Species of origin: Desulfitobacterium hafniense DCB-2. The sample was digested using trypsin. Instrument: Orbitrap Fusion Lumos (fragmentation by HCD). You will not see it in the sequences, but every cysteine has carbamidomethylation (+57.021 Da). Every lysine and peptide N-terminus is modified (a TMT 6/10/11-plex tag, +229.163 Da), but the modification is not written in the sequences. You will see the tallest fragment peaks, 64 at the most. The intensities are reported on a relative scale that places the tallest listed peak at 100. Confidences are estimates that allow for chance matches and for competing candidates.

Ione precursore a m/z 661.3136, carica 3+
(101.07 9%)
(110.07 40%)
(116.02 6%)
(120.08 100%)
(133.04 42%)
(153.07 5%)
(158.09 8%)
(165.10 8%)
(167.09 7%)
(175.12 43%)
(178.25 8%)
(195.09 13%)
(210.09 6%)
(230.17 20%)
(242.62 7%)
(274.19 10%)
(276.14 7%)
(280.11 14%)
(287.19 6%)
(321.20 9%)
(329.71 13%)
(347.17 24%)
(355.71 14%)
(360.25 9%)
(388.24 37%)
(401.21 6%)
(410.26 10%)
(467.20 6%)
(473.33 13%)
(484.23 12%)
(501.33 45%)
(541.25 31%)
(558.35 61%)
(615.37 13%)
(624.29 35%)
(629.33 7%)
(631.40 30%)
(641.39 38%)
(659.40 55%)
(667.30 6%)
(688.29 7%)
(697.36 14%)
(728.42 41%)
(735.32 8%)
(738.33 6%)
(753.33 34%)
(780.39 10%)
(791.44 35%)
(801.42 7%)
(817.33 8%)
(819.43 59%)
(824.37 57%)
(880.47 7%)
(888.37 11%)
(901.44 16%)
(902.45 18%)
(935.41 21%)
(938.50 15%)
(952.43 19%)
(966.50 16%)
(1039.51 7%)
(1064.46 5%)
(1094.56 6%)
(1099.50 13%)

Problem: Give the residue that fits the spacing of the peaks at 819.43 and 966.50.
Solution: Measured gap 147.07 versus residue mass 147.07: a match to phenylalanine (F).

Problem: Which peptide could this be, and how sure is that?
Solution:
- GTLGTCFQAEM(ox)GHGDR, confident

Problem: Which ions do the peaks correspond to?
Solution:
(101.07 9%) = imm Q
(110.07 40%) = imm H
(116.02 6%) = unassigned
(120.08 100%) = imm F
(133.04 42%) = imm C(cam)
(153.07 5%) = unassigned
(158.09 8%) = y1-17
(165.10 8%) = unassigned
(167.09 7%) = int(GH-28)
(175.12 43%) = y1
(178.25 8%) = unassigned
(195.09 13%) = int(GH)
(210.09 6%) = unassigned
(230.17 20%) = intact tag
(242.62 7%) = y4^2+
(274.19 10%) = unassigned
(276.14 7%) = int(FQ)
(280.11 14%) = unassigned
(287.19 6%) = b1
(321.20 9%) = unassigned
(329.71 13%) = unassigned
(347.17 24%) = y3
(355.71 14%) = unassigned
(360.25 9%) = a2
(388.24 37%) = b2
(401.21 6%) = unassigned
(410.26 10%) = unassigned
(467.20 6%) = y4-17
(473.33 13%) = a3
(484.23 12%) = y4
(501.33 45%) = b3
(541.25 31%) = y5
(558.35 61%) = b4
(615.37 13%) = unassigned
(624.29 35%) = y6-64
(629.33 7%) = unassigned
(631.40 30%) = a5
(641.39 38%) = b5-18
(659.40 55%) = b5
(667.30 6%) = unassigned
(688.29 7%) = y6
(697.36 14%) = unassigned
(728.42 41%) = unassigned
(735.32 8%) = unassigned
(738.33 6%) = unassigned
(753.33 34%) = y7-64
(780.39 10%) = unassigned
(791.44 35%) = a6
(801.42 7%) = b6-18
(817.33 8%) = y7
(819.43 59%) = b6
(824.37 57%) = y8-64
(880.47 7%) = unassigned
(888.37 11%) = y8
(901.44 16%) = unassigned
(902.45 18%) = unassigned
(935.41 21%) = unassigned
(938.50 15%) = a7
(952.43 19%) = y9-64
(966.50 16%) = b7
(1039.51 7%) = unassigned
(1064.46 5%) = unassigned
(1094.56 6%) = b8
(1099.50 13%) = y10-64

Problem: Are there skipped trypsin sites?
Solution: Zero missed sites.

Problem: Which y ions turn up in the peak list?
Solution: y1, y3, y4, y5, y6, y7 and y8.

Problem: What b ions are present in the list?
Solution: b1, b2, b3, b4, b5, b6, b7 and b8.

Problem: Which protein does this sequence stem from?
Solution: UDP-N-acetylmuramoyl-tripeptide--D-alanyl-D-alanine ligase (murF, B8FT60), residues 266 to 281.